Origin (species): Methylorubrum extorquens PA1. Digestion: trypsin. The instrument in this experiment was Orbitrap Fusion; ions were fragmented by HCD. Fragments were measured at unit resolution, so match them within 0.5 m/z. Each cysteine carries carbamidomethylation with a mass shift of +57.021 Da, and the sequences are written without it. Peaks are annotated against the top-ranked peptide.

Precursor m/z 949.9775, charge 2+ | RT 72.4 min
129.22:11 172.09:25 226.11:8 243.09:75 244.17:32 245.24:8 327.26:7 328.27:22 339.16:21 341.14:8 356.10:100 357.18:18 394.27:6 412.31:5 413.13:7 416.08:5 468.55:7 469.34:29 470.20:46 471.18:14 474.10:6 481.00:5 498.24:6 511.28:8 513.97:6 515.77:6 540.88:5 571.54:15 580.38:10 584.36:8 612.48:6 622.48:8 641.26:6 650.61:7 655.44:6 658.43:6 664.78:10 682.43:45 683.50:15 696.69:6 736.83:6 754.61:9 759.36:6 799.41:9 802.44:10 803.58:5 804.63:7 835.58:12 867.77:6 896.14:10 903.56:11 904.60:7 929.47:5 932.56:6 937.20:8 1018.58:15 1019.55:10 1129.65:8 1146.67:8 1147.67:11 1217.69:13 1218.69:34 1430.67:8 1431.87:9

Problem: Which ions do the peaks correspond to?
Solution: 470.20 = y4, 571.54 = y5, 658.43 = y6, 802.44 = y8, 903.56 = y9, 1018.58 = y10, 1146.67 = y11, 1217.69 = y12, 1430.67 = y14, 172.09 = b1, 243.09 = b2, 356.10 = b3, 469.34 = b4, 682.43 = b6, 129.22 = y1-18, 641.26 = y6-17, 1129.65 = y11-17, 339.16 = b3-17, 328.27 = a3, 226.11 = b2-17 or y2-18, 357.18 = b3 iso1, 471.18 = y4 iso1, 683.50 = b6 iso1, 803.58 = y8 iso1, 904.60 = y9 iso1, 1019.55 = y10 iso1

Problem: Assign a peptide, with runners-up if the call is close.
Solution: (carb)-QALLNVAQDTGSSTPEPK
Confidence: probable, 90%

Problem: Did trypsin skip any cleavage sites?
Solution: No missed sites.

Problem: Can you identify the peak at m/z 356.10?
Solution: m/z 356.10 corresponds to b3, i.e. the first 3 residues (QAL), charge 1+.

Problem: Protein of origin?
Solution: Homospermidine synthase (BK022_15140, A0A1S1P7Z3), residues 177 to 194.

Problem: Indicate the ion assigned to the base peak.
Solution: m/z 356.10 is due to b3, that is, the first 3 residues (QAL), charge 1+.